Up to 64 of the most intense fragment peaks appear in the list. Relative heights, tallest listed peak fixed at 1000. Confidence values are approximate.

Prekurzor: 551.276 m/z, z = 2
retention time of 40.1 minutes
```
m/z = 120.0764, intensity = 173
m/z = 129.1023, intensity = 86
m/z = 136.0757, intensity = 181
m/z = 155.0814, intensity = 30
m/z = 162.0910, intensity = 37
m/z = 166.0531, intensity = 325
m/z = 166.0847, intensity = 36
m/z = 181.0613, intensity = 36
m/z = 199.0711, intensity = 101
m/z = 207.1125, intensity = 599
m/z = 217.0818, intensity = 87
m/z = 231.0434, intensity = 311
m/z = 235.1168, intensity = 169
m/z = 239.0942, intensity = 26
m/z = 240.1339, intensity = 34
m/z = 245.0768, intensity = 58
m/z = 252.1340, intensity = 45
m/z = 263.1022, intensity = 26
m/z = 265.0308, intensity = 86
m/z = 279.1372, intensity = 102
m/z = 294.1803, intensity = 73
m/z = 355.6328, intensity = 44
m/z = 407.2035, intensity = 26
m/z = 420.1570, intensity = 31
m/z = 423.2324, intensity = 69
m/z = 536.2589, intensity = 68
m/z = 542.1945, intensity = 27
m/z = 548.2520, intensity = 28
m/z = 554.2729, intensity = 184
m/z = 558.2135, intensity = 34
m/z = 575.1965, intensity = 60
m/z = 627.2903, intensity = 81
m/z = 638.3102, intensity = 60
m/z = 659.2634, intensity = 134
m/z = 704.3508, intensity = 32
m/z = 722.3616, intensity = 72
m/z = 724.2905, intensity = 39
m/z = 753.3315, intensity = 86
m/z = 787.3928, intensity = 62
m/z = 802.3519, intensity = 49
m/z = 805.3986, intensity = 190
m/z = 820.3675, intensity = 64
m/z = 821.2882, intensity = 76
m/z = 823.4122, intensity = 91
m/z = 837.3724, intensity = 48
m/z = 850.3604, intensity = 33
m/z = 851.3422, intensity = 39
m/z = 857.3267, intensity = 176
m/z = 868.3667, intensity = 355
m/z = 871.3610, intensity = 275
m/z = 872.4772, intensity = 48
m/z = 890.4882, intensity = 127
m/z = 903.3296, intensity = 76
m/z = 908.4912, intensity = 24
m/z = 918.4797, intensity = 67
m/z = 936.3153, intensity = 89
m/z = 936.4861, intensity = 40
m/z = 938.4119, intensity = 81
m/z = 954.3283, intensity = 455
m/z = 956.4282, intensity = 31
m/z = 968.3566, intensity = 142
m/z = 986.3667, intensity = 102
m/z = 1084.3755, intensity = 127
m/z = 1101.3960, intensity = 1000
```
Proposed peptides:
1. HPTAFPATIM[Oxidation] (confidence 99%)
Formula: C50H76N12O14S | Matched intensity: 18% | Protein: Ankyrin repeat and SOCS box protein 2 (ASB2, Q96Q27) | Taxon: Homo sapiens
Explained peaks: 166.0531 y1, 235.1168 b2, 279.1372 y2, 407.2035 b4, 536.2589 b5-H2O, 554.2729 b5, 704.3508 b7-H2O, 722.3616 b7, 805.3986 b8-H2O, 823.4122 b8, 918.4797 b9-H2O, 936.4861 b9

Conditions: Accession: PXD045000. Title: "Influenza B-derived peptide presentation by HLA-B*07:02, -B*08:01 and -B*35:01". Origin (species): Homo sapiens. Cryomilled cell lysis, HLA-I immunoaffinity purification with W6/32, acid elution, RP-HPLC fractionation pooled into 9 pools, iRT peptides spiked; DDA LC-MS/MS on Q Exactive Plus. The sample: strain: C1R.B*35:01; material: B-lymphoblastoid cells; genotype: transfected with HLA-B*35:01; treatment: uninfected; extract: HLA class I peptides immunopurified with W6/32 antibody; fraction: pool 4. Peptides analyzed as is, no protease digest.